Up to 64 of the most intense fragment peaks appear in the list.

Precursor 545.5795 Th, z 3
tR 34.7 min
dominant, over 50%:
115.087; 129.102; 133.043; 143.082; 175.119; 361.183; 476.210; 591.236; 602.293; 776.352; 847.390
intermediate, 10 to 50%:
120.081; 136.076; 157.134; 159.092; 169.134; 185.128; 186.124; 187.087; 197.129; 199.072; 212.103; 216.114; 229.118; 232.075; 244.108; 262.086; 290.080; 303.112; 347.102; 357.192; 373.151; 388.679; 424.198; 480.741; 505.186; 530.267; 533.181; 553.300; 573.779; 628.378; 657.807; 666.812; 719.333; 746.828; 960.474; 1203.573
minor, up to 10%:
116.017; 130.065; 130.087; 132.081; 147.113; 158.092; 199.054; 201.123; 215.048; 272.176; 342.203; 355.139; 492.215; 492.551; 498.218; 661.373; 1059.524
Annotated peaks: y1 +R (175.119); y3 +AD (361.183); y4 +D (476.210); y5 +D (591.236); y6 +K (719.333); y7 +G (776.352); y7²⁺ (388.679); y8 +A (847.390); y8²⁺ (424.198); y9 +L (960.474); y9²⁺ (480.741); y10²⁺ +W (573.779); y11 +G (1203.573); y11²⁺ (602.293); y12²⁺ +E (666.812); y13²⁺ +C[+57.0215] (746.828); y13³⁺ (498.218); b2 +AA (143.082); b3 +C[+57.0215] (303.112); y1-NH3 (158.092); y12-H2O²⁺ (657.807); a2 (115.087); int LA-CO (157.134); int LA (185.128); int GK (186.124); int GW-CO (216.114); int AC[+57.0215] (232.075); int GW (244.108); int C[+57.0215]E-CO (262.086); int C[+57.0215]E (290.080); int C[+57.0215]EG (347.102); int EGW-H2O (355.139); int GWL (357.192); int EGW (373.151); int C[+57.0215]EGW (533.181); imm C(cam) (133.043); imm W (159.092)
Assignment: AAC[+57.0215]EGWLAGKDDADR
How sure: high, 99%
Calculated monoisotopic mass: 1633.7155 Da
Precursor error: +0.7 ppm
Backbone bonds with an ion: 12 of 14
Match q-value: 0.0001
Measured neutral mass: 1633.717 Da
Order taken from the database: A13-D14

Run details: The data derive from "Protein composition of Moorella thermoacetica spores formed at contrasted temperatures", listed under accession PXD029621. The analysed material came from Moorella thermoacetica ATCC 39073. Sample conditions: strain: ATCC 39073; material: spores; treatment: sporulation at 55 °C; medium: meat liver agar; extract: total spore protein extract. Proteins were subjected to digestion with trypsin. Measured on Exactive Plus (HCD).